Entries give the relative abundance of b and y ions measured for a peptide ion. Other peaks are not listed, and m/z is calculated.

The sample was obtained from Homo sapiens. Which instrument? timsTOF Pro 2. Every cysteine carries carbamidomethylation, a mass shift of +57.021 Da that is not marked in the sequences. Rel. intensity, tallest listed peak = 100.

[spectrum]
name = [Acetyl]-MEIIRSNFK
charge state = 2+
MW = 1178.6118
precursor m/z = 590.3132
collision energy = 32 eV
MZ | Relative | ion
--- | --- | ---
294.181 | 39 | y2
303.101 | 100 | b2
416.185 | 51 | b3
495.256 | 33 | y4
529.269 | 34 | b4
651.357 | 19 | y5
685.370 | 38 | b5
764.441 | 49 | y6
772.402 | 51 | b6
877.525 | 49 | y7
886.445 | 59 | b7
1006.568 | 55 | y8
1033.514 | 8 | b8

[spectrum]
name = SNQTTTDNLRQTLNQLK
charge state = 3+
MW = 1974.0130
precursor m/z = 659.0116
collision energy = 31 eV
MZ | Relative | ion
--- | --- | ---
330.141 | 16 | b3
431.188 | 30 | b4
615.382 | 50 | y5
722.399 | 52 | y12++
772.923 | 40 | y13++
823.447 | 71 | y14++
887.476 | 100 | y15++

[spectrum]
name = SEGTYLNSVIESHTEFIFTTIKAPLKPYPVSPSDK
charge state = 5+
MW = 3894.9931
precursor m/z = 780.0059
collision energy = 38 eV
MZ | Relative | ion
--- | --- | ---
217.082 | 29 | b2
262.140 | 30 | y2
274.103 | 68 | b3
375.151 | 47 | b4
446.225 | 31 | y4
495.251 | 100 | y9++
533.257 | 36 | y5
538.214 | 11 | b5
559.298 | 61 | y10++
632.325 | 21 | y6
651.298 | 38 | b6
664.366 | 50 | y12++
699.885 | 23 | y13++
729.378 | 47 | y7
763.932 | 47 | y14++
765.341 | 46 | b7
820.475 | 39 | y15++
852.373 | 33 | b8
921.522 | 19 | y17++
989.494 | 43 | y9
995.056 | 38 | y18++
1051.598 | 38 | y19++
1189.654 | 64 | y21++
1327.726 | 5 | y12
1398.763 | 25 | y13
1416.745 | 34 | y25++

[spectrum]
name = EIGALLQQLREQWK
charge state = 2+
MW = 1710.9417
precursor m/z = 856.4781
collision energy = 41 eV
MZ | Relative | ion
--- | --- | ---
333.192 | 50 | y2
371.193 | 84 | b4
461.251 | 95 | y3
484.277 | 58 | b5
590.293 | 78 | y4
597.361 | 92 | b6
746.394 | 61 | y5
853.478 | 68 | b8
859.478 | 77 | y6
1115.596 | 49 | y8
1228.680 | 79 | y9
1251.706 | 58 | b11
1341.764 | 73 | y10
1379.764 | 100 | b12

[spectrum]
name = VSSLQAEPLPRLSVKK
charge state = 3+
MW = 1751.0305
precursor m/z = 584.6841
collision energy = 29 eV
MZ | Relative | ion
--- | --- | ---
274.140 | 31 | b3
275.208 | 51 | y2
387.224 | 27 | b4
414.277 | 36 | y7++
519.345 | 37 | y9++
574.392 | 47 | y5
583.866 | 46 | y10++
586.320 | 25 | b6
619.385 | 100 | y11++
683.414 | 70 | y12++
715.362 | 28 | b7
739.956 | 51 | y13++
783.472 | 71 | y14++
803.470 | 22 | b15++
812.415 | 57 | b8
826.988 | 46 | y15++
827.546 | 43 | y7
940.630 | 17 | y8
1037.683 | 37 | y9
1166.726 | 20 | y10
1291.737 | 28 | b12

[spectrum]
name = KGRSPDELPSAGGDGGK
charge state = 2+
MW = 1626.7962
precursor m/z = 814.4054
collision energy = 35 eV
MZ | Relative | ion
--- | --- | ---
433.204 | 100 | y5
641.337 | 67 | b6
770.379 | 88 | b7
883.463 | 64 | b8
987.474 | 27 | y11
1195.607 | 23 | b12

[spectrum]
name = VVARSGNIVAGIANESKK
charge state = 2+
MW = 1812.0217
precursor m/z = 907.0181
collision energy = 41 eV
MZ | Relative | ion
--- | --- | ---
491.282 | 42 | y4
797.463 | 81 | b8
896.531 | 36 | b9
1016.573 | 81 | y10
1024.590 | 88 | b11
1137.674 | 75 | b12
1451.797 | 100 | b15

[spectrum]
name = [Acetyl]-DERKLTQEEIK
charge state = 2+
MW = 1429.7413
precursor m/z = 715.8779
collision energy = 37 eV
MZ | Relative | ion
--- | --- | ---
260.197 | 100 | y2
389.239 | 49 | y3
518.282 | 35 | y4
646.341 | 18 | y5
684.367 | 23 | b5
747.388 | 22 | y6
785.415 | 48 | b6
913.474 | 39 | b7
1042.516 | 60 | b8
1171.559 | 38 | b9
1284.643 | 39 | b10

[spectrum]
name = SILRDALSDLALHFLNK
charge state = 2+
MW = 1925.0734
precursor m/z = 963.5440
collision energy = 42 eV
MZ | Relative | ion
--- | --- | ---
261.156 | 50 | y2
374.240 | 62 | y3
521.308 | 90 | y4
585.336 | 76 | b5
656.373 | 9 | b6
658.367 | 74 | y5
771.451 | 43 | y6
842.488 | 61 | y7
856.489 | 23 | b8
955.572 | 44 | y8
971.516 | 20 | b9
1070.599 | 36 | y9
1084.600 | 80 | b10
1155.637 | 39 | b11
1157.631 | 52 | y10
1268.721 | 100 | b12
1405.780 | 20 | b13
1456.779 | 46 | y13
1552.848 | 28 | b14
1612.881 | 69 | y14
1665.932 | 16 | b15

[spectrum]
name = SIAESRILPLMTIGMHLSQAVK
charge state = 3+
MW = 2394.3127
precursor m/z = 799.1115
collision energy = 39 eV
MZ | Relative | ion
--- | --- | ---
379.214 | 97 | b7++
457.250 | 63 | y8++
484.282 | 62 | b9++
532.309 | 65 | y5
540.824 | 56 | b10++
542.303 | 42 | y10++
592.826 | 69 | y11++
645.393 | 92 | y6
656.868 | 78 | b12++
658.347 | 80 | y12++
741.921 | 100 | b14++
757.420 | 32 | b7
763.415 | 62 | y14++
782.452 | 25 | y7
870.504 | 69 | b8
876.499 | 50 | y16++
970.514 | 94 | y9
1080.641 | 41 | b10
1083.598 | 47 | y10
1098.106 | 79 | y20++
1184.646 | 39 | y11
1211.682 | 53 | b11
1312.729 | 65 | b12
1315.686 | 28 | y12

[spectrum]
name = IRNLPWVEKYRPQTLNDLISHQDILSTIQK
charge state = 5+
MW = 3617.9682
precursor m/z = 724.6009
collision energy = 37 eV
MZ | Relative | ion
--- | --- | ---
275.171 | 100 | y2
297.690 | 67 | b5++
384.235 | 71 | b3
388.255 | 84 | y3
440.264 | 85 | b7++
489.303 | 23 | y4
497.319 | 56 | b4
523.298 | 59 | y9++
576.335 | 53 | y5
591.828 | 69 | y10++
594.372 | 39 | b5
635.344 | 80 | y11++
689.419 | 47 | y6
728.415 | 61 | b11++
776.941 | 81 | b12++
780.452 | 87 | b6
802.503 | 77 | y7
862.963 | 20 | y15++
879.520 | 18 | b7
917.530 | 66 | y8
919.505 | 31 | y16++
1008.562 | 52 | b8
1045.589 | 43 | y9
1062.571 | 44 | b17++
1119.113 | 47 | b18++
1160.635 | 47 | y20++
1269.680 | 54 | y11
1306.214 | 64 | y22++
1455.822 | 27 | b11

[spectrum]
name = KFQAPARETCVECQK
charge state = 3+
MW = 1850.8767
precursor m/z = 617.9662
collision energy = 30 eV
MZ | Relative | ion
--- | --- | ---
275.171 | 73 | y2
435.202 | 25 | y3
475.266 | 43 | b4
595.293 | 97 | b10++
640.790 | 91 | y10++
644.827 | 14 | b11++
689.316 | 65 | y11++
709.348 | 40 | b12++
724.835 | 100 | y12++
788.864 | 81 | y13++
789.364 | 79 | b13++
823.344 | 58 | y6
853.393 | 92 | b14++
862.398 | 17 | y14++
928.500 | 51 | b8
1280.572 | 53 | y10
1448.662 | 40 | y12

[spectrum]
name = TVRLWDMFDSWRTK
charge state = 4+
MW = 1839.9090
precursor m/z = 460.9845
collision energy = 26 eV
MZ | Relative | ion
--- | --- | ---
404.262 | 53 | y3
470.238 | 83 | y7++
470.309 | 100 | b4
590.341 | 41 | y4
677.373 | 56 | y5
771.415 | 54 | b6
792.400 | 58 | y6
939.468 | 89 | y7